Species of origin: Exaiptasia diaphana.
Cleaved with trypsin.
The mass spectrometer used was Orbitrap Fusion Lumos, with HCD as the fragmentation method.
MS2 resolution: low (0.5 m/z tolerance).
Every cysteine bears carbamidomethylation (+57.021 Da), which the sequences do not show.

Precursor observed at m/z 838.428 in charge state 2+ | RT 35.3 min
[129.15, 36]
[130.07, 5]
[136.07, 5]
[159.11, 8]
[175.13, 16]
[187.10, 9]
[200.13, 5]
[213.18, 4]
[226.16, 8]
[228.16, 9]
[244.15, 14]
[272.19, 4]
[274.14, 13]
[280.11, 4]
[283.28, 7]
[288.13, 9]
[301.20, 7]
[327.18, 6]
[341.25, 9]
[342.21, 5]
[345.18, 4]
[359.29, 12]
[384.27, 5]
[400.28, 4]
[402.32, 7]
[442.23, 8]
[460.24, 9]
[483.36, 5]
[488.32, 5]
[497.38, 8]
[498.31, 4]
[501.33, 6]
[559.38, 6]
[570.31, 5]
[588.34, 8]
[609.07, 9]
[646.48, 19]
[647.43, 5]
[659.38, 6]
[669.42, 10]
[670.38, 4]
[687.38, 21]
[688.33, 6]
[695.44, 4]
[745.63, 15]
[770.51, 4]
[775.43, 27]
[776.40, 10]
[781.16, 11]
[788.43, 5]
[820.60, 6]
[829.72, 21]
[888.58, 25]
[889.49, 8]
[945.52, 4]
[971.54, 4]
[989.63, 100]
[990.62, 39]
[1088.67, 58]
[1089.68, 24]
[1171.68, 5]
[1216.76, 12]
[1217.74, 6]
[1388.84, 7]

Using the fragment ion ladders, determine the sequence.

Taking the precursor at m/z 838.428 with its charge of 2+, we get a neutral mass of 1674.841 Da.

Take water plus a proton (19.018) as the start and read the y series from the C-terminus:
y1 175.13: +156.11 = R
y3 359.29: +184.16 = possibly A + L/I, or P + S (order not shown)
y4 488.32: +129.03 = E
y5 559.38: +71.06 = A
y6 646.48: +87.10 = S
y7 775.43: +128.95 = E
y8 888.58: +113.15 = L/I
y9 989.63: +101.05 = T
y10 1088.67: +99.04 = V
y11 1216.76: +128.09 = K/Q
What is left from the last y ion to MH+: 459.09 = a gap that this step does not resolve

b ions in order from the N-terminus, measured from a proton (1.007):
b 187.10: +186.09 = possibly W, or A + D, or E + G, or S + V (order not shown)
b 288.13: +101.03 = T
b 345.18: +57.05 = G
b 460.24: +115.06 = D
b 588.34: +128.10 = K/Q
b 687.38: +99.04 = V
b 788.43: +101.05 = T

Putting the steps together: (186.09 Da)TGD(K/Q)VTLESAE(184.16 Da)R. This is not a full sequence. Leu and Ile weigh the same, so both are written L.

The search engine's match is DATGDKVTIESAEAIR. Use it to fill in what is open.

The gap of 186.09 is DA, calculated 186.064.
The gap of 184.16 is AI, calculated 184.121.
The whole peptide comes to 1674.842 Da, against 1674.841 measured.

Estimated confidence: firm
Peak labels:
159.11	a2
175.13	y1
187.10	b2
288.13	b3
327.18	b4-H2O
341.25	y3-H2O
345.18	b4
359.29	y3
442.23	b5-H2O
460.24	b5
488.32	y4
559.38	y5
570.31	b6-H2O
588.34	b6
609.07	y11++
646.48	y6
647.43	y6 M+1
659.38	a7
669.42	b7-H2O
687.38	b7
688.33	b7 M+1
745.63	y14++
770.51	b8-H2O
775.43	y7
776.40	y7 M+1
781.16	y15++
788.43	b8
829.72	parent-H2O++
888.58	y8
889.49	y8 M+1
971.54	y9-H2O
989.63	y9
990.62	y9 M+1
1088.67	y10
1089.68	y10 M+1
1171.68	b12-NH3
1216.76	y11
1217.74	y11 M+1